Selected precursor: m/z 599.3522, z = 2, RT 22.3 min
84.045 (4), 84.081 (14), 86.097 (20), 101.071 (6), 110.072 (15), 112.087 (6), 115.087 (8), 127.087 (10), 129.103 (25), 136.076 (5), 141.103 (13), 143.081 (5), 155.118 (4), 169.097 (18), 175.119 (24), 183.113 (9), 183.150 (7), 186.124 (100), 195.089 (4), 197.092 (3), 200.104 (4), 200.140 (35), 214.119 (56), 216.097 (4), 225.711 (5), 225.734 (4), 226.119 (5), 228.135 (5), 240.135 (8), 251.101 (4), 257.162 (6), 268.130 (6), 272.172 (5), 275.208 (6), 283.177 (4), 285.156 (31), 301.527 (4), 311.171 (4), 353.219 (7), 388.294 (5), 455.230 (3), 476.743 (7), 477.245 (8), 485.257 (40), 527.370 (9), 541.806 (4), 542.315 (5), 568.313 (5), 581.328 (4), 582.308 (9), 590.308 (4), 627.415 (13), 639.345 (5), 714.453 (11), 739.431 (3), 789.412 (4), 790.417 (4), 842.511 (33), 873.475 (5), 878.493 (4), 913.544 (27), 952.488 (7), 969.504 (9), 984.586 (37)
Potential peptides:
1. NVAAGASPAALKK [very strong]
Modifications: none
Formula: C52H92N16O16
Theoretical neutral mass: 1196.6877 Da
Share of listed intensity explained: 60%
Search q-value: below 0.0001
Source protein: Chaperonin GroEL (groL, A0ABY6IDB0)
Taxon: Streptomyces peucetius
Order taken from the database: N1-V2, G5-A6, P8-A10
Fragment ions:
84.081 → imm. K-NH3
86.097 → imm. L/I
115.087 → int AA-CO
129.103 → y1-H2O
141.103 → int PA-CO
143.081 → int AA
169.097 → int PA
186.124 → a2
197.092 → b2-NH3
200.104 → int AAG
214.119 → b2
216.097 → int GAS
240.135 → int PAA
257.162 → a3
268.130 → b3-NH3
275.208 → y2
285.156 → b3
353.219 → int PAAL
388.294 → y3
627.415 → y6
714.453 → y7
842.511 → y9
913.544 → y10
984.586 → y11

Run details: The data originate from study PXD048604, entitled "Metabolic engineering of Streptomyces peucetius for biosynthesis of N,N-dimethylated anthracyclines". Sample: Streptomyces peucetius subsp. caesius. The digesting enzyme was trypsin. Mass spectrometer: Q Exactive HF. Fragmentation method: HCD.